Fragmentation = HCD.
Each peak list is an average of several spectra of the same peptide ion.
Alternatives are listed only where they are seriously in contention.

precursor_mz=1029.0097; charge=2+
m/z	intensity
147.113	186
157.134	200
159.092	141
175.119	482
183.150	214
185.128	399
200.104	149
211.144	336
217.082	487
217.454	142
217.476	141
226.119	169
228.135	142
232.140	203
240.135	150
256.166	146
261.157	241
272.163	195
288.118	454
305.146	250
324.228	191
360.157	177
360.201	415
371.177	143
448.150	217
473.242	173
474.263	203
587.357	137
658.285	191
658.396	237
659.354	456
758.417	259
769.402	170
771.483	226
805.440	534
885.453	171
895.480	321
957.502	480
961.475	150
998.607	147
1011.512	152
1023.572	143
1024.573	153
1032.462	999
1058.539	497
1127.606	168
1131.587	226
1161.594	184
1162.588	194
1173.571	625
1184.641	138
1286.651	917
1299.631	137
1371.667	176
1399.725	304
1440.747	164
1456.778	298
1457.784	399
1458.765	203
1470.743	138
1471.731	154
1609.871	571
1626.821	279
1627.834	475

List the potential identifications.
* SEAC[+57.0215]PLILDYHVALDNAR (prob. 99%)

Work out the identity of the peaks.
157.134 = int. AL-CO; 175.119 = y1; 183.150 = int. PL-CO; 185.128 = int. AL; 211.144 = int. PL; 217.082 = b2; 288.118 = b3; 324.228 = int. PLI; 360.201 = y3; 371.177 = int. C[+57.0215]PL; 448.150 = b4; 658.285 = b6; 659.354 = y6; 758.417 = y7; 805.440 = y14^2; 885.453 = y15^2; 895.480 = y8; 1058.539 = y9; 1173.571 = y10; 1286.651 = y11; 1399.725 = y12; 1609.871 = y14

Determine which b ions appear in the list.
b2, b3, b4 and b6.

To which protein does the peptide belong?
Adenylosuccinate synthetase (purA, P0A7D4), residues 101 to 118.

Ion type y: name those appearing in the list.
y1, y3, y6, y7, y8, y9, y10, y11, y12, y14 and y15.